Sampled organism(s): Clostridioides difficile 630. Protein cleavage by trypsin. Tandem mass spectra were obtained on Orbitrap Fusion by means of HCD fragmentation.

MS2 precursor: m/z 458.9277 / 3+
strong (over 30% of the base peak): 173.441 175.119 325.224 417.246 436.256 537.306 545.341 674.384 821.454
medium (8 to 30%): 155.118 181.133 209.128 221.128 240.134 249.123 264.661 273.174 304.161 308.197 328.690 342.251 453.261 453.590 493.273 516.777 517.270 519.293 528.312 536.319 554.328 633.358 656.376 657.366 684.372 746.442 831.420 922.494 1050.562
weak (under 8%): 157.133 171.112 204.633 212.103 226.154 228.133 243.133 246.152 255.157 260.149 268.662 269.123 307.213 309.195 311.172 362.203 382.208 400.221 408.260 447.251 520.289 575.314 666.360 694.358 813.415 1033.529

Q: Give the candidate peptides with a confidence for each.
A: [+26.0157]-KAVQTFEKLER
Reliability: 90%

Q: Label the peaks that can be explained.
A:
ion	m/z
y(1)	175.119
y(2)	304.161
y(3)	417.246
y(3)(2+)	209.128
y(4)	545.341
y(4)(2+)	273.174
y(5)	674.384
y(6)	821.454
y(7)	922.494
y(8)	1050.562
y(9)(2+)	575.314
b(1)	155.118
b(2)	226.154
b(3)	325.224
b(5)	554.328
b(9)(2+)	536.319
y(3)-NH3	400.221
y(4)-NH3	528.312
y(4)-NH3(2+)	264.661
y(5)-H2O	656.376
y(5)-NH3	657.366
y(5)-H2O(2+)	328.690
y(8)-NH3	1033.529
y(8)-H2O(2+)	516.777
y(8)-NH3(2+)	517.270
b(3)-H2O	307.213
b(3)-NH3	308.197
b(4)-NH3	436.256
b(5)-NH3	537.306
b(5)-H2O(2+)	268.662
b(6)-NH3	684.372
b(7)-NH3	813.415
precursor-NH3(3+)	453.261
AV internal	171.112
TF-CO internal	221.128
VQ internal	228.133
LE internal	243.133
TF internal	249.123

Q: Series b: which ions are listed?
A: b1, b2, b3, b5 and b9.

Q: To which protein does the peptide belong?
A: Polyribonucleotide nucleotidyltransferase (pnp, Q18BI4), residues 256 to 266.

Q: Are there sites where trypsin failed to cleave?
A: No cut occurred after K1 and K8, so the count is 2.